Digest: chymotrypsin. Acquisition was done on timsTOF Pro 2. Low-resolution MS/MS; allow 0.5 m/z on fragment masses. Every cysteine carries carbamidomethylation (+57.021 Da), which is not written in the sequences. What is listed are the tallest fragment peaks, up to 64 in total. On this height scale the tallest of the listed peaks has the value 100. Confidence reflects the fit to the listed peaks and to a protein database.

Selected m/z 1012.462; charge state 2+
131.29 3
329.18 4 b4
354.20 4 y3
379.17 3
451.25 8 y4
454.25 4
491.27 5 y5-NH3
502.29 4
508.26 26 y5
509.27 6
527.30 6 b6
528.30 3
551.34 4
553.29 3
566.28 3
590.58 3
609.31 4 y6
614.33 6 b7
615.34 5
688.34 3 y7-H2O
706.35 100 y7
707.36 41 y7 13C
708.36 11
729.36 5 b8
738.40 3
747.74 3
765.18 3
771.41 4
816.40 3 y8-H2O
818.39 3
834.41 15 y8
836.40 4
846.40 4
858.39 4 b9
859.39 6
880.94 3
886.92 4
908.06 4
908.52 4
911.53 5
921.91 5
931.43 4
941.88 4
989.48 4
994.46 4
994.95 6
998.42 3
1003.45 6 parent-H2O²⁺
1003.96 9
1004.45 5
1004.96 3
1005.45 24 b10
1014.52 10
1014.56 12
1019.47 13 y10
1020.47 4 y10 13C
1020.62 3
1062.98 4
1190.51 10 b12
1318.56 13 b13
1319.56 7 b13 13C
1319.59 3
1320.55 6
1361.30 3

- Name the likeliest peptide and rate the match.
  ASLGPTSDEFGQQPTGPTSF (confident, 99%)

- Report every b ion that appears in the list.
  b4, b6, b7, b8, b9, b10, b12 and b13.

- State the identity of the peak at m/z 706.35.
  The peak at m/z 706.35 is y7: the last 7 residues (PTGPTSF), charge 1+.

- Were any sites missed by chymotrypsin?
  2 skipped, after L3 and F10.

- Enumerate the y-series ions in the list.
  y3, y4, y5, y6, y7, y8 and y10.